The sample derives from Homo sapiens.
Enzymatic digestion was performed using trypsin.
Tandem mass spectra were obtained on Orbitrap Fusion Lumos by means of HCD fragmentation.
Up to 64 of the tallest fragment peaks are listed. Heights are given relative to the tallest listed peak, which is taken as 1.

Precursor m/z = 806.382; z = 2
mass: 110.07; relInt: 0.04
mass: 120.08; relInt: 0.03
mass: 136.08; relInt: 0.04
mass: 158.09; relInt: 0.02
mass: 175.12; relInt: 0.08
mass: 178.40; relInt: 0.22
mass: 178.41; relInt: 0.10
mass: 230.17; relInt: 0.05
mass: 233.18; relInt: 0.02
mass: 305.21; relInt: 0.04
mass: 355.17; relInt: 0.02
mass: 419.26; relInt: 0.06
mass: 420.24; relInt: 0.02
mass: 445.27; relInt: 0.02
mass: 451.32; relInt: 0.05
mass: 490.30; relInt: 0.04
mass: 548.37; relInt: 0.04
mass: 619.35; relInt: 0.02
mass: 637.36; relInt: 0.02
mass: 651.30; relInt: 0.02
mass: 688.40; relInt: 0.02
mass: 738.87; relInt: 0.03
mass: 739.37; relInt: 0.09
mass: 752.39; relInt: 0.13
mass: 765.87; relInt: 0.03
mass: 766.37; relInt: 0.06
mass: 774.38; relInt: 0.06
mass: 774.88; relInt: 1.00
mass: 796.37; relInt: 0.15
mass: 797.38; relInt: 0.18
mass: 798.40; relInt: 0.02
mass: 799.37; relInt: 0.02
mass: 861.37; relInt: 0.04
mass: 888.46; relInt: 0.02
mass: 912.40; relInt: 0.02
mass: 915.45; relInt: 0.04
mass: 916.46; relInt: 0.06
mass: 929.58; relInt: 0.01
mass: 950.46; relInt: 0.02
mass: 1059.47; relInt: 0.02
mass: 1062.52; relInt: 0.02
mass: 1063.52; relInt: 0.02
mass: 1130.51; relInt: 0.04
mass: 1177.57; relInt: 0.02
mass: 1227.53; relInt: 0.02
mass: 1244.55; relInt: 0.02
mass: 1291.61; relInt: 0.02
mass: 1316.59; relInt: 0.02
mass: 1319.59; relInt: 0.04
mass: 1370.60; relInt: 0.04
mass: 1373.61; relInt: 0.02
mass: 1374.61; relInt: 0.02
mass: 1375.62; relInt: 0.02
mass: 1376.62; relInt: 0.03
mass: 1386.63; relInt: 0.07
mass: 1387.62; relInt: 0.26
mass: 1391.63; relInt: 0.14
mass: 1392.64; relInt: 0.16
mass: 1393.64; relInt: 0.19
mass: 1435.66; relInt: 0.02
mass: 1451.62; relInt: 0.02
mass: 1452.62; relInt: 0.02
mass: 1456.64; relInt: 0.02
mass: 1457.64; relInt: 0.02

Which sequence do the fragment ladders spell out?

The precursor appears at m/z 806.382 with charge 2+; its neutral mass is 1610.749 Da.

Here is the b series, read from the N-terminus and starting from a proton (1.007):
b1 419.26: +418.25 = N with the terminal +304.21
b2 490.30: +71.04 = A
b3 637.36: +147.06 = F
b4 752.39: +115.03 = D
b5 915.45: +163.06 = Y
b6 1062.52: +147.07 = F
Remainder from the last b ion to MH+ minus water: 531.23 = a gap, not read here

Reading, N- to C-terminus: [TMTpro]-NAFDYF[531.23] (unresolved stretches are given as masses).

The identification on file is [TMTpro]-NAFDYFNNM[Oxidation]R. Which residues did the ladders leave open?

The gap of 531.23 is NNM[Oxidation]R, calculated 531.222.
The peptide's calculated mass is 1610.747 Da.

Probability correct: 0.99
Assignments: 120.08 imm. F; 136.08 imm. Y; 158.09 y1-NH3; 175.12 y1; 305.21 tag ion; 419.26 b1; 490.30 b2; 619.35 b3-H2O; 637.36 b3; 752.39 b4; 774.38 precursor-CH4SO^2; 796.37 y6-CH4SO; 797.38 precursor-H2O^2; 915.45 b5; 1062.52 b6; 1063.52 b6+i